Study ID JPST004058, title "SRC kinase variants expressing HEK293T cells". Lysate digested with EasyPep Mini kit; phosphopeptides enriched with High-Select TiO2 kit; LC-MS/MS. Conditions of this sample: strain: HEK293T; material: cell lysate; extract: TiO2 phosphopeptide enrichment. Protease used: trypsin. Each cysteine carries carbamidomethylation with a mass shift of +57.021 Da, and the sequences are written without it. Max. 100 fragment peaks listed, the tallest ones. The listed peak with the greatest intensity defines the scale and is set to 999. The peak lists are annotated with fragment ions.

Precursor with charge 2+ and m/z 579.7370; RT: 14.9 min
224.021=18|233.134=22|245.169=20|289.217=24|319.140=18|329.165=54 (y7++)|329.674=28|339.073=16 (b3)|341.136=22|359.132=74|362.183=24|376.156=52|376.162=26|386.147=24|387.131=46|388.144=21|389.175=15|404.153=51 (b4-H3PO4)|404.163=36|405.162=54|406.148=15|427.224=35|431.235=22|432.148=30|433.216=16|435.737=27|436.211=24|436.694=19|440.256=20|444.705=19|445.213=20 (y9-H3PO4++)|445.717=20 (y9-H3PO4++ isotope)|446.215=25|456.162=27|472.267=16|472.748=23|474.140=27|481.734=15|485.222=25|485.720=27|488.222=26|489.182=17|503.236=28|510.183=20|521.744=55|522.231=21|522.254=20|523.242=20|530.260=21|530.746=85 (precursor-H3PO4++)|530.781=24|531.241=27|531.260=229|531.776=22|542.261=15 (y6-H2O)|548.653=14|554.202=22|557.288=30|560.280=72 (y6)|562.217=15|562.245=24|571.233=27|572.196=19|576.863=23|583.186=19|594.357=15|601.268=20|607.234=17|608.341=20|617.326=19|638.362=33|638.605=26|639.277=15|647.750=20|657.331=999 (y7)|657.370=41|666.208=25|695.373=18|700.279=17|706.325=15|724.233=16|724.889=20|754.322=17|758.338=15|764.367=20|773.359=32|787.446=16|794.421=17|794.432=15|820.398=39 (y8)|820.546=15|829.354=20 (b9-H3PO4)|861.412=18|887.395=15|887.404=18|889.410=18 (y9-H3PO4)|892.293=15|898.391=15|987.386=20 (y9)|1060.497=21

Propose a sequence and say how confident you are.
1. GNS[Phospho]YPGAAEGR, probability 0.98

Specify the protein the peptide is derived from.
Zinc finger protein 629 (ZNF629, Q9UEG4), residues 623 to 633.

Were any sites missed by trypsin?
Missed sites: 0.

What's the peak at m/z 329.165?
You are looking at y7++ at m/z 329.165, which corresponds to the last 7 residues (PGAAEGR), charge 2+.

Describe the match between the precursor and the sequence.
Calc. m/z 579.7324, error +7.9 ppm.